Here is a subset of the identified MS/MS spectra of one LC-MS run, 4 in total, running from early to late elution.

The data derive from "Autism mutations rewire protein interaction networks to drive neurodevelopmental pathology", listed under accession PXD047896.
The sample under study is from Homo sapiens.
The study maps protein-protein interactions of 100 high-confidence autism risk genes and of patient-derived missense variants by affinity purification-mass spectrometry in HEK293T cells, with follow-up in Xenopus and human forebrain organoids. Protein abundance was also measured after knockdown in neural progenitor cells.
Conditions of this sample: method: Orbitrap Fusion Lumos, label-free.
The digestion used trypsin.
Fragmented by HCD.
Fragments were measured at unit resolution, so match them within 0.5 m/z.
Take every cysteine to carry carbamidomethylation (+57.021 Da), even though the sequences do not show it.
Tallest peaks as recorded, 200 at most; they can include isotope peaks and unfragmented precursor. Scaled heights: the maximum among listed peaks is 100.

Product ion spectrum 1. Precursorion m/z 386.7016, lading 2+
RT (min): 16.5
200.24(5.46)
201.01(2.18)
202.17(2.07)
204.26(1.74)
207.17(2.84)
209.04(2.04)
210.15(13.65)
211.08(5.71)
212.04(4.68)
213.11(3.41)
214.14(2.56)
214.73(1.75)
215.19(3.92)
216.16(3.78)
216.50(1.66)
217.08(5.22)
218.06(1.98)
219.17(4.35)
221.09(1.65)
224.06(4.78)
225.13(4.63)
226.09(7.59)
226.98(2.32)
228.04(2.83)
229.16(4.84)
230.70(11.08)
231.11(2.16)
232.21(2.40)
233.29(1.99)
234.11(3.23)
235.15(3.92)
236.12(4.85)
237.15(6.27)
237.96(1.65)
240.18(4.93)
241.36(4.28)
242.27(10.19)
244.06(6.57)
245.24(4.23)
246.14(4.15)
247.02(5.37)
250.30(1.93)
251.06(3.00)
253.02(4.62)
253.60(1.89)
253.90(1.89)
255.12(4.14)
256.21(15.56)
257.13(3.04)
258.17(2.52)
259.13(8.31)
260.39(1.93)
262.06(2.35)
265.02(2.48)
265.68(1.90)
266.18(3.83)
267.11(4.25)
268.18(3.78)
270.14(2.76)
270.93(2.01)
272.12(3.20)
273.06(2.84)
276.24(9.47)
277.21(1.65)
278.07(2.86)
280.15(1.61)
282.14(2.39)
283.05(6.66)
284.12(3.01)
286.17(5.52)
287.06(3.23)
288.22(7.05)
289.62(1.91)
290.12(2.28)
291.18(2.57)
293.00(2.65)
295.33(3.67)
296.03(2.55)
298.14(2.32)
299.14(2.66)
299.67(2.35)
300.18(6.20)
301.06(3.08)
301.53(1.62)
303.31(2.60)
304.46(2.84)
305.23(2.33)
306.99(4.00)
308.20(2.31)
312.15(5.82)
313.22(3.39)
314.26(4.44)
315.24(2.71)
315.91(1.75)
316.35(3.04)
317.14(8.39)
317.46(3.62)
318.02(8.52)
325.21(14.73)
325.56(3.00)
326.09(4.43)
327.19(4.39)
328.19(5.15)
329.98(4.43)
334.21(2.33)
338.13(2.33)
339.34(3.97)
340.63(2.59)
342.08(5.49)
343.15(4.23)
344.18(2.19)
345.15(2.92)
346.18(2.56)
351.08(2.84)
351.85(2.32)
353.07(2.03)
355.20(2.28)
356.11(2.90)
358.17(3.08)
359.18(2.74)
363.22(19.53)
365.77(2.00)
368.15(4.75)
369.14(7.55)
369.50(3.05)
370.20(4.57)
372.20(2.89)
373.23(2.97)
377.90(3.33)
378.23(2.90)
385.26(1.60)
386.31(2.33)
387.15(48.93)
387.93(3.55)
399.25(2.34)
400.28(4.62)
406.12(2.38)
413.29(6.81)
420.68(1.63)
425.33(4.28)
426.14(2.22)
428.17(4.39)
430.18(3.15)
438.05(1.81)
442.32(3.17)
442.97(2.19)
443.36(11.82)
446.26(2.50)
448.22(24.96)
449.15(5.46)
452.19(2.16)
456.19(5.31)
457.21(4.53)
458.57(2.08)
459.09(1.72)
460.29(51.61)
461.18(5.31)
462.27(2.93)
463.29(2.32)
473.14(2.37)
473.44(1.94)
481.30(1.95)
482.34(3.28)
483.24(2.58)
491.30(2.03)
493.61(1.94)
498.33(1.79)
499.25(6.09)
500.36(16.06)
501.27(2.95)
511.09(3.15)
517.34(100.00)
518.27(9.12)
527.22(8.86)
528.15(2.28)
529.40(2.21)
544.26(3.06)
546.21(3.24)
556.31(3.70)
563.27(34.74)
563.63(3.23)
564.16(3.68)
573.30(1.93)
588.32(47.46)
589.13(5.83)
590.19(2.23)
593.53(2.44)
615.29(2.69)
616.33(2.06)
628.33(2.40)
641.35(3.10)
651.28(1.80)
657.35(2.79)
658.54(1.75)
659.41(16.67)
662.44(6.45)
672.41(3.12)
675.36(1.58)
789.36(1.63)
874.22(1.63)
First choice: (+42.01)-AAAGPSTR (98%)
Molecular formula: C31H53N11O12
Error: +1.5 ppm
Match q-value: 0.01
Stretches of unproven order: T7-R8
Fragment ions:
230.70	y4++
256.21	b3+
259.13	y5++ or y2-NH3+
276.24	y2+
363.22	y3+
443.36	y4-NH3+
460.29	y4+
461.18	y4+ iso1
500.36	y5-NH3+
501.27	y5-NH3+ iso1
517.34	y5+
518.27	y5+ iso1
588.32	y6+
589.13	y6+ iso1
659.41	y7+

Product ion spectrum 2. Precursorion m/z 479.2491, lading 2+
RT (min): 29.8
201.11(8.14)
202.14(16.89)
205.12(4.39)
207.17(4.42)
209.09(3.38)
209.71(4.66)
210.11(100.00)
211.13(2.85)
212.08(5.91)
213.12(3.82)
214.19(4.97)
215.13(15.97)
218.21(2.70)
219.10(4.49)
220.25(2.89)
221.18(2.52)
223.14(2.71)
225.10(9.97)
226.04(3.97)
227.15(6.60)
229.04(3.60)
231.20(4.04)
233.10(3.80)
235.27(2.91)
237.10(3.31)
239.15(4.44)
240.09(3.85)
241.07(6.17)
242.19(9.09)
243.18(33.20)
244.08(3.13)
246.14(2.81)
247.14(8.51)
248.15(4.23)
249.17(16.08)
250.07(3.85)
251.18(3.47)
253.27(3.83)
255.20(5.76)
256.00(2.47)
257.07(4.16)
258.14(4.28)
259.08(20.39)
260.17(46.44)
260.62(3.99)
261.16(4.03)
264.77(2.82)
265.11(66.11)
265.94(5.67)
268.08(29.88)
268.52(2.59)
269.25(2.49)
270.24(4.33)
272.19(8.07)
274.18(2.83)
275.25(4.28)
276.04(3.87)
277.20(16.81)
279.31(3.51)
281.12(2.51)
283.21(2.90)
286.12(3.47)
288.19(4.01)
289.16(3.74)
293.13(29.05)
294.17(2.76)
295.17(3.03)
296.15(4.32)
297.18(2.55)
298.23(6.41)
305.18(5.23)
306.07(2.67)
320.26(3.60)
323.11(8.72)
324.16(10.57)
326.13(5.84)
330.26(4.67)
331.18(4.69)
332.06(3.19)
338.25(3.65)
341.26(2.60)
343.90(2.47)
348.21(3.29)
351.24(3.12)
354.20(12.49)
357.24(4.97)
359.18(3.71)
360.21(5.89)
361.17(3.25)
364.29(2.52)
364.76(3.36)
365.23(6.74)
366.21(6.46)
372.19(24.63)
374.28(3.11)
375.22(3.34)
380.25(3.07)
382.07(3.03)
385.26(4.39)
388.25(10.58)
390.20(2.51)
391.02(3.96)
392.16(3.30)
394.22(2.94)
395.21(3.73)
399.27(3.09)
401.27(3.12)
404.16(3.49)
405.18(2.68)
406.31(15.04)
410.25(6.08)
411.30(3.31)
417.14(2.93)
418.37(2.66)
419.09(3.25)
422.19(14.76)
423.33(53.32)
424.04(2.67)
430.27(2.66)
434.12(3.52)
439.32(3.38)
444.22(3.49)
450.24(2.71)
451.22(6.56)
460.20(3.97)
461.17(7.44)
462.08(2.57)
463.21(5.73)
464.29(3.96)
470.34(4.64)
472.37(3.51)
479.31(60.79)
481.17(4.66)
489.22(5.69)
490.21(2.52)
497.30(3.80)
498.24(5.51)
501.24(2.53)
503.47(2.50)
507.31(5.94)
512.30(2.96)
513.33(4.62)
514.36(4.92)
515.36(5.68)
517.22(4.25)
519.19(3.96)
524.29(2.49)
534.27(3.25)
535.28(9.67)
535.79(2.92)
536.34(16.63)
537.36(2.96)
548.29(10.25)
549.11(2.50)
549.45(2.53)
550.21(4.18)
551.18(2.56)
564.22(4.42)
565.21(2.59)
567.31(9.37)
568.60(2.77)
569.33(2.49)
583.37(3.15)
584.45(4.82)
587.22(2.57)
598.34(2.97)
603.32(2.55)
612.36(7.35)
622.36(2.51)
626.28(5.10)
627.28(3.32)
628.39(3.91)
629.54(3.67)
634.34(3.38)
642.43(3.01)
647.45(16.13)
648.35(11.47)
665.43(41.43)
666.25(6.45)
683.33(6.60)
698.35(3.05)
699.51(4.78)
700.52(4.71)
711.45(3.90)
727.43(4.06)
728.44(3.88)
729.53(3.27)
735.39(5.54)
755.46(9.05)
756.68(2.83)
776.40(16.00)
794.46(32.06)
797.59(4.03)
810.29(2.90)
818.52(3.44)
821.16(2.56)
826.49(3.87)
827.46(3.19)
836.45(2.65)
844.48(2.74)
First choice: YEEIYLK (99%)
Molecular formula: C46H68N8O14
Error: -1.9 ppm
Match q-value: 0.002
Stretches of unproven order: L6-K7
Fragment ions:
242.19	y2-H2O+
243.18	y2-NH3+
260.17	y2+
265.11	a2+
293.13	b2+
406.31	y3-NH3+
422.19	b3+
423.33	y3+
535.28	b4+
536.34	y4+
537.36	y4+ iso1
665.43	y5+
666.25	y5+ iso1
698.35	b5+
776.40	y6-H2O+
794.46	y6+

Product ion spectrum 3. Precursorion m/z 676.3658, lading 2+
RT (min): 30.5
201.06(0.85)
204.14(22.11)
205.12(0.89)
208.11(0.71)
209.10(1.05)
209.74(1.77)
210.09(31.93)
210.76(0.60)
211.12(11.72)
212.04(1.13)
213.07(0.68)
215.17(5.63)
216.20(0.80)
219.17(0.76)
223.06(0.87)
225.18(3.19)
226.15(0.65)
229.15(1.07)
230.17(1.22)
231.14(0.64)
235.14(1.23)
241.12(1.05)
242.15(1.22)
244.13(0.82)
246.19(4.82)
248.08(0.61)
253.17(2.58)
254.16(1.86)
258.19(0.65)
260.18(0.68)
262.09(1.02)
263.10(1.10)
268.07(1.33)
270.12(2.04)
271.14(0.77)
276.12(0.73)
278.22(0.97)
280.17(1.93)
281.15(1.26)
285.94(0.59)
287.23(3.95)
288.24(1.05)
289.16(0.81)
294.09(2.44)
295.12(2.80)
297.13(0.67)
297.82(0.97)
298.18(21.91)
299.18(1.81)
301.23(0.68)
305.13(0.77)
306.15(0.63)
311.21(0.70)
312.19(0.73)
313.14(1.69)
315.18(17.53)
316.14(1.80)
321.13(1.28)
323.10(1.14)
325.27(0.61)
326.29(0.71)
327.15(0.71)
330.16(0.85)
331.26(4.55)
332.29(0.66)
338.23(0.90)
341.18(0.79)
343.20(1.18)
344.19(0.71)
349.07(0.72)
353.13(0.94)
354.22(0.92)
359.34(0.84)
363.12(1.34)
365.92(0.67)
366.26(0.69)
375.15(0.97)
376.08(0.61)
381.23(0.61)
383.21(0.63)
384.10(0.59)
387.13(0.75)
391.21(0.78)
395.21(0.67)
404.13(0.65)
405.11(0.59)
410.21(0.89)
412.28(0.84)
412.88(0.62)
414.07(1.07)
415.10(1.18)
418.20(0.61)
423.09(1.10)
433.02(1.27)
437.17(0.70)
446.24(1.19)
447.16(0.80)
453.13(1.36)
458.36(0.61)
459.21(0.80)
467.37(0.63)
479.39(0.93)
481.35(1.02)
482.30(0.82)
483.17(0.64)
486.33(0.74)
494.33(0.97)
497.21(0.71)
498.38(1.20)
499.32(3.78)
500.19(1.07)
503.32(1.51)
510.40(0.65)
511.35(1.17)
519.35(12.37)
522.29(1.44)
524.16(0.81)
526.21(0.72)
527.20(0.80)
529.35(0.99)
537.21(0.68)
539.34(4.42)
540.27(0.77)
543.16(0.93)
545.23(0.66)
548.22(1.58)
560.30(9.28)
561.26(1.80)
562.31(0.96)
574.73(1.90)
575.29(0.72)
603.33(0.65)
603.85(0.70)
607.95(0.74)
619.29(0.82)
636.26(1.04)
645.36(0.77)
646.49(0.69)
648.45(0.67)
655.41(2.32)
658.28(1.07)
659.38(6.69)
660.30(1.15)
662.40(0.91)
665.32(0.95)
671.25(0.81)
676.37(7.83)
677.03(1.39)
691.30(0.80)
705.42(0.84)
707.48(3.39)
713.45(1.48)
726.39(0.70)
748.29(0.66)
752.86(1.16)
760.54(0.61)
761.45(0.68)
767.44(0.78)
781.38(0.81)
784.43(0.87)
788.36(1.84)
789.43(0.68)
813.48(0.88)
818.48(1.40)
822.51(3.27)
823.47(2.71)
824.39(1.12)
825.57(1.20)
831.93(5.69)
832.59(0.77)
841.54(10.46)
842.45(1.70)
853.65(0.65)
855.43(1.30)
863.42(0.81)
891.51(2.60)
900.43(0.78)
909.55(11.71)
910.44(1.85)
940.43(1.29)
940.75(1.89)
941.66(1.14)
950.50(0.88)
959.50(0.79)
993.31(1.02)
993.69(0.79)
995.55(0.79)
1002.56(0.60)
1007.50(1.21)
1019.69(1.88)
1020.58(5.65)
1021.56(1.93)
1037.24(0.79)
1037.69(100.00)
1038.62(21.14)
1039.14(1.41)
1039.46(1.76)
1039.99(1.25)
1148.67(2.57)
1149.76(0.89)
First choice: WQPVWRPAPSK (99%)
Molecular formula: C65H94N18O14
Error: -2.0 ppm
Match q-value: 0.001
Stretches of unproven order: W1-Q2, P3-V4, P7-A8, P9-K11
Fragment ions:
287.23	a2+
298.18	b2-NH3+
315.18	b2+
331.26	y3+
499.32	y5+
500.19	y5+ iso1
519.35	y9++
655.41	y6+
841.54	y7+
842.45	y7+ iso1
1020.58	y9-NH3+
1037.69	y9+
1038.62	y9+ iso1
1148.67	y10-NH3+
1149.76	y10-NH3+ iso1

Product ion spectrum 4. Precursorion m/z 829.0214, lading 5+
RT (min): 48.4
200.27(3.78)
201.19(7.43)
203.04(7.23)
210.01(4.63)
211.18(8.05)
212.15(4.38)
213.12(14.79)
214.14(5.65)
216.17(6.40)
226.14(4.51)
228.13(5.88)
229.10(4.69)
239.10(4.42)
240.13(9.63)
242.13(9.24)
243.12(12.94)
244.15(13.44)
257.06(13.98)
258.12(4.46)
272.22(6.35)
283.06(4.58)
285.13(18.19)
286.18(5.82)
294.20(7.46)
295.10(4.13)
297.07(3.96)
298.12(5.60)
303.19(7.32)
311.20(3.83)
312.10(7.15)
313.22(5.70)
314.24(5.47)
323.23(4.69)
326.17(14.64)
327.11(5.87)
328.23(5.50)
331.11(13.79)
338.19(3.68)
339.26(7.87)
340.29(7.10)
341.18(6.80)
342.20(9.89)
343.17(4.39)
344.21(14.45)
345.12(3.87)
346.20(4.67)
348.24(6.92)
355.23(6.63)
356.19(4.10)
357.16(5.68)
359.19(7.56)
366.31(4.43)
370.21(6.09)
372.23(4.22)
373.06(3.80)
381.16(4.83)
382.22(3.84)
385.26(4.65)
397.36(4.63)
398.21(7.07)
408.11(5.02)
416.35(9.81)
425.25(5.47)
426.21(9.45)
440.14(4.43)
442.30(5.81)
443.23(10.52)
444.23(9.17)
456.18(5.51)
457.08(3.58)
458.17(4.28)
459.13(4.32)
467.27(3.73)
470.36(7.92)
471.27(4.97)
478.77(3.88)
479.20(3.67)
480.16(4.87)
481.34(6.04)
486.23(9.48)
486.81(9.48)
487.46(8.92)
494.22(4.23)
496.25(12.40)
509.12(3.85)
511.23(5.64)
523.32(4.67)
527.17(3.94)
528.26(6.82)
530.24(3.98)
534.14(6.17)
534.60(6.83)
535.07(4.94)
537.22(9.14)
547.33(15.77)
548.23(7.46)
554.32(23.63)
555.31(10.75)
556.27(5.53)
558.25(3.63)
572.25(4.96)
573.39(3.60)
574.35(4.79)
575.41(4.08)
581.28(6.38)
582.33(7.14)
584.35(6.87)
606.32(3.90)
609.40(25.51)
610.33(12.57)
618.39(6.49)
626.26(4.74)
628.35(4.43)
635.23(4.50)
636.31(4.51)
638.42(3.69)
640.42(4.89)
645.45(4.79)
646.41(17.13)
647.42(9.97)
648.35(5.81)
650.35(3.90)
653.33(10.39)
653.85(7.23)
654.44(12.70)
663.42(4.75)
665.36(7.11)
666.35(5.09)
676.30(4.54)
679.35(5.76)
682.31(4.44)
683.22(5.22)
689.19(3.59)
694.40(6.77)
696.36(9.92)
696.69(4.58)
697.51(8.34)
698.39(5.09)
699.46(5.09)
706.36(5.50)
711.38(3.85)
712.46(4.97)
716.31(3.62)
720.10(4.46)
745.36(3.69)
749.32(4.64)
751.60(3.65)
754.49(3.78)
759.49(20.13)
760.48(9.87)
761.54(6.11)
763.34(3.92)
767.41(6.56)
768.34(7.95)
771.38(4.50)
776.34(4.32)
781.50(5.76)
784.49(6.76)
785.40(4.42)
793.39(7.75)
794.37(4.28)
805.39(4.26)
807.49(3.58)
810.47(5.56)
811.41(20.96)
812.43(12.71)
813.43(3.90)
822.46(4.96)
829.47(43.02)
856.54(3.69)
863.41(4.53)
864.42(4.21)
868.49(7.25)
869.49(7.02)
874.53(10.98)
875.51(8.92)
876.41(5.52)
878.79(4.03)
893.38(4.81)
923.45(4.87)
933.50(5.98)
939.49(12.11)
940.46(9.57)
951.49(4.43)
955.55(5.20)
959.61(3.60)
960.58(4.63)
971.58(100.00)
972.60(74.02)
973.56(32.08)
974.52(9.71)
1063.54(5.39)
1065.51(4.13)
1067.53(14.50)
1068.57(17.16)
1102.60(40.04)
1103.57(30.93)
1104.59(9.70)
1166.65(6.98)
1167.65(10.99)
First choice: RQPNISDQQVSALSYSDQIQQPLTNQVMPDIVMLQR (90%)
Molecular formula: C176H290N52O59S2
Error: -0.6 ppm
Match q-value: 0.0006
Stretches of unproven order: R1-N4, S11-V27, Q35-R36
Fragment ions:
285.13	b2+ or y2-H2O+
303.19	y2+
416.35	y3+
496.25	b4+
547.33	y4+
548.23	y4+ iso1
609.40	b5+
610.33	b5+ iso1
646.41	y5+
696.36	b6+
759.49	y6+
760.48	y6+ iso1
811.41	b7+
812.43	b7+ iso1
874.53	y7+
939.49	b8+
971.58	y8+
972.60	y8+ iso1
1067.53	b9+
1102.60	y9+
1103.57	y9+ iso1
1166.65	b10+